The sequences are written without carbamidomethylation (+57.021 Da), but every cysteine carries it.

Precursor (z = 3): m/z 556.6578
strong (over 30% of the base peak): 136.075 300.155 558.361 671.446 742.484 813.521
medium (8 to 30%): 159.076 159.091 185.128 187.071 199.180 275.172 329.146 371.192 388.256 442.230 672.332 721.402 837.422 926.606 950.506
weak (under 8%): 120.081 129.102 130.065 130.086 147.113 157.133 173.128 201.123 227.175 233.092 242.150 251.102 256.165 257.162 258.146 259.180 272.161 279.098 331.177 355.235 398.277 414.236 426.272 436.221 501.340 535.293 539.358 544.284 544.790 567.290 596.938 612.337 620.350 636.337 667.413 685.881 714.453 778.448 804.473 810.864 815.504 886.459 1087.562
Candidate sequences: {"ILAGILHLGNVGFTSR": "high"}
Modified residues: none
Chemical formula: C76H126N22O20
Monoisotopic mass: 1666.9519 Da
Intensity explained: 14%
Cleavages seen: 7 of 15
Protein: Unconventional myosin-Va (MYO5A, Q9Y4I1)
Taxon: Homo sapiens
Residues the ladder does not order: G9-V11, G12-R16
Fragment matches:
- 567.290: y5
- 837.422: y8
- 950.506: y9
- 1087.562: y10
- 544.284: y10++
- 685.881: y13++
- 721.402: y14++
- 227.175: b2
- 355.235: b4
- 199.180: a2
- 242.150: internal-LAG
- 120.081: imm F
- 544.790: y10++ iso1

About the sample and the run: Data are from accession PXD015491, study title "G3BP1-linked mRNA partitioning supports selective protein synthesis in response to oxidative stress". Taxon: Homo sapiens. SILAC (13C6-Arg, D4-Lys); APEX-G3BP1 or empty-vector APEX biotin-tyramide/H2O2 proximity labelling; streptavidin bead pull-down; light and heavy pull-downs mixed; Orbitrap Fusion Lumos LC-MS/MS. Peptides were generated by digestion with trypsin. Acquisition details: instrument Orbitrap Fusion Lumos, fragmentation HCD.